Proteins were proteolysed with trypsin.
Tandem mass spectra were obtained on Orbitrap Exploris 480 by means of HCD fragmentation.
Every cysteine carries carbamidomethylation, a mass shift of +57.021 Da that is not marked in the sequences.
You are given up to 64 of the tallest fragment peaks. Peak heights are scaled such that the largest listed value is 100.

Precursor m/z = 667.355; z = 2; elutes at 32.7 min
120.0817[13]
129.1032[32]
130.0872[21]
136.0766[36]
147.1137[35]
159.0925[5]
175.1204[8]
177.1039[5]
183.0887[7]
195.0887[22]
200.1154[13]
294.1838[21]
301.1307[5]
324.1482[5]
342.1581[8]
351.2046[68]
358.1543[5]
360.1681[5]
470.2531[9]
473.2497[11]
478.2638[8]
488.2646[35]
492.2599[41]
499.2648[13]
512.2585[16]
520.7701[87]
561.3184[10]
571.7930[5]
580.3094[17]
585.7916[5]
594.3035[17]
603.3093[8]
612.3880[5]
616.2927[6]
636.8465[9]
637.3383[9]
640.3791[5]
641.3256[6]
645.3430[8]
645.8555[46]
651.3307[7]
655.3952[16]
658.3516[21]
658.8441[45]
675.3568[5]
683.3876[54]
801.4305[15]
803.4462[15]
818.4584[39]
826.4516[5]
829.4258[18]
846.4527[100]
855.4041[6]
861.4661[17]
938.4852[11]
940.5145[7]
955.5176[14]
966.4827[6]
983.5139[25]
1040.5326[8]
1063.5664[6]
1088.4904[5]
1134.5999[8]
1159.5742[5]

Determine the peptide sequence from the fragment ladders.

The 2+ precursor at m/z 667.355 corresponds to a neutral mass of 1332.695 Da.

y ions, from the C-terminus, starting at water plus a proton (19.018):
y1 147.1137: +128.0959 = K
y2 294.1838: +147.0701 = F
y3 351.2046: +57.0208 = G
y4 488.2646: +137.0600 = H
y5 651.3307: +163.0661 = Y
y7 861.4661: +210.1354 = perhaps L/I + P (order unknown)
y9 1063.5664: +202.1003 = a gap consistent with T + T
y10 1134.5999: +71.0335 = A
Gap between the last y ion and the whole peptide (MH+): 199.10 = perhaps A + Q (order unknown)

Here is the b series, read from the N-terminus and starting from a proton (1.007):
b? 200.1154: +199.1081 = perhaps A + Q (order unknown)
b? 473.2497: +273.1343 = perhaps C(+57.02) + L/I (order unknown)
b? 683.3876: +210.1379 = perhaps L/I + P (order unknown)
b? 846.4527: +163.0651 = Y
b? 983.5139: +137.0612 = H
b? 1040.5326: +57.0187 = G
Step from the final b ion to the whole peptide (MH+ - H2O): 275.16 = perhaps F + K (order unknown)

So far the sequence reads (199.1081 Da)A(202.1003 Da)(210.1379 Da)YHGFK, with masses in place of the unread parts.

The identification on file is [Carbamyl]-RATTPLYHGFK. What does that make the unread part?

[Carbamyl]-R accounts for the 199.1081 gap (calc. 199.107).
TT accounts for the 202.1003 gap (calc. 202.095).
PL accounts for the 210.1379 gap (calc. 210.137).
Whole peptide: calculated 1332.694 Da, measured 1332.695.

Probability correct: 85%
Assigned peaks:
y1 +K	147.1137
y2 +F	294.1838
y3 +G	351.2046
y4 +H	488.2646
y5 +Y	651.3307
y7 +PL	861.4661
y9 +TT	1063.5664
y10 +A	1134.5999
b1 +[Carbamyl]-R	200.1154
b4 +ATT	473.2497
b6 +PL	683.3876
b7 +Y	846.4527
b8 +H	983.5139
b8^2	492.2599
b9 +G	1040.5326
b9^2	520.7701
b10^2 +F	594.3035
y1-H2O	129.1032
y1-NH3	130.0872
y4-H2O	470.2531
b7-NH3	829.4258
b8-NH3	966.4827
b9-NH3^2	512.2585
b10-NH3^2	585.7916
a6	655.3952
a7	818.4584
a8	955.5176
prec-H2O^2	658.3516
prec-NH3^2	658.8441
internal HG	195.0887
internal YH	301.1307
internal HGF	342.1581
internal YHG	358.1543
imm F	120.0817
imm Y	136.0766